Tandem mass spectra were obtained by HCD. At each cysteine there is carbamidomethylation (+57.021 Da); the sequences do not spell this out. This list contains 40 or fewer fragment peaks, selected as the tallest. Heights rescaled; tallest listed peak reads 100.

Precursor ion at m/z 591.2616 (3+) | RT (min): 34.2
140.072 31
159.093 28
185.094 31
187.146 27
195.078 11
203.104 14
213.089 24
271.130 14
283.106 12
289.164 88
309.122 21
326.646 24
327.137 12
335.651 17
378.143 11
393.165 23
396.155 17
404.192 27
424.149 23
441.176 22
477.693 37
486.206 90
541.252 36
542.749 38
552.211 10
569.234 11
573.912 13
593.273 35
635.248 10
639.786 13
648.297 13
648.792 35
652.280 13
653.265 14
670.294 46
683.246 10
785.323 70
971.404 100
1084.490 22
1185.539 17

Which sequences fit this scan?
ETNNQTIWDEHDNR (confidence 0.99)

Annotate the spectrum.
159.093 (imm W), 203.104 (a2), 213.089 (b2-H2O), 271.130 (y4 2+), 289.164 (y2), 326.646 (y5-H2O 2+), 327.137 (y5-NH3 2+), 335.651 (y5 2+), 393.165 (y6 2+), 404.192 (y3), 441.176 (b4-H2O), 477.693 (y7-NH3 2+), 486.206 (y7 2+), 541.252 (y4), 542.749 (y8 2+), 569.234 (b5-H2O), 593.273 (y9 2+), 648.297 (y10-H2O 2+), 648.792 (y10-NH3 2+), 652.280 (y5-H2O), 653.265 (y5-NH3), 670.294 (y5), 785.323 (y6), 971.404 (y7), 1084.490 (y8), 1185.539 (y9)

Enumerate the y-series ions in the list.
y2, y3, y4, y5, y6, y7, y8 and y9.

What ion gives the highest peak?
Peak at m/z 971.404, assigned y7: the last 7 residues (WDEHDNR), charge 1+.